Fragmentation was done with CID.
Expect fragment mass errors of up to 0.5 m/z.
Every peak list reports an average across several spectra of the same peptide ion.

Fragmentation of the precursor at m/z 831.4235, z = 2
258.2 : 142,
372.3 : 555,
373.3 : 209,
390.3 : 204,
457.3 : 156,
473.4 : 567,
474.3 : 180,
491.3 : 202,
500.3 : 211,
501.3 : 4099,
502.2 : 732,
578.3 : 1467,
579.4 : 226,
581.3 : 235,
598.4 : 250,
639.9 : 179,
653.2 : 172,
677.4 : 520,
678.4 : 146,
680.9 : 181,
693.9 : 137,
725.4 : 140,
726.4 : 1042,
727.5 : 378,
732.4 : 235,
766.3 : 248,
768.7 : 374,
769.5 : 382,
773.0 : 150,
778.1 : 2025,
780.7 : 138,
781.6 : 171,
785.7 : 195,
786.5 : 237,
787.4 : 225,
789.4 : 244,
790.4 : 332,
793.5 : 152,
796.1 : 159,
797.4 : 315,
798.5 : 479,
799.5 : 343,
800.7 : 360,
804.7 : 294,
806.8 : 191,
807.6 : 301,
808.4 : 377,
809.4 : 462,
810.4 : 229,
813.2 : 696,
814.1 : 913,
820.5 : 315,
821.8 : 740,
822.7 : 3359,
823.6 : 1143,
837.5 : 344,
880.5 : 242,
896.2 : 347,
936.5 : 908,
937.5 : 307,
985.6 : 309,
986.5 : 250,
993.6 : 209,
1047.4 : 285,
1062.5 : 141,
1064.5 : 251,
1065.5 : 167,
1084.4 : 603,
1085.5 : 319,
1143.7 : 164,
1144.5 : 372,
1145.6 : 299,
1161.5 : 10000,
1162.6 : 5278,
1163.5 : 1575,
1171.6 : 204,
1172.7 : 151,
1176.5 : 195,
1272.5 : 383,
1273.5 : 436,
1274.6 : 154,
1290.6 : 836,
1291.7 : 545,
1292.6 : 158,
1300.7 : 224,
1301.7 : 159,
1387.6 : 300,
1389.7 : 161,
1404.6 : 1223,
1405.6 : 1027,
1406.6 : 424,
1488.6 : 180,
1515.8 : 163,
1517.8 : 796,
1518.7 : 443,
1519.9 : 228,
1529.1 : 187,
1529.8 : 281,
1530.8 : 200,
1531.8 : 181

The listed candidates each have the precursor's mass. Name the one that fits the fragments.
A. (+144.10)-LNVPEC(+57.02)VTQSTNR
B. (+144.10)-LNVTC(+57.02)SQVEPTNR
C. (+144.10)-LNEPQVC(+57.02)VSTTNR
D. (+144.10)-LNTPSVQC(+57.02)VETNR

(+144.10)-LNEPQVC(+57.02)VSTTNR, choice C.

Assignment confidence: confident
Marked peaks: {"y3": 390.3, "y4": 491.3, "b3": 501.3, "b3 isotope": 502.2, "y5": 578.3, "y5 isotope": 579.4, "b4": 598.4, "y6": 677.4, "y6 isotope": 678.4, "b5": 726.4, "b5 isotope": 727.5, "a6": 797.4, "b6-NH3": 808.4, "parent-H2O²⁺": 822.7, "y7": 837.5, "y8": 936.5, "y8 isotope": 937.5, "b7": 985.6, "y9": 1064.5, "y9 isotope": 1065.5, "b8": 1084.4, "b8 isotope": 1085.5, "y10-NH3": 1144.5, "y10-NH3 isotope": 1145.6, "y10": 1161.5, "y10 isotope": 1162.6, "b9": 1171.6, "b9 isotope": 1172.7, "y11-NH3": 1273.5, "y11-NH3 isotope": 1274.6, "y11": 1290.6, "y11 isotope": 1291.7, "y12-NH3": 1387.6, "y12": 1404.6, "y12 isotope": 1405.6}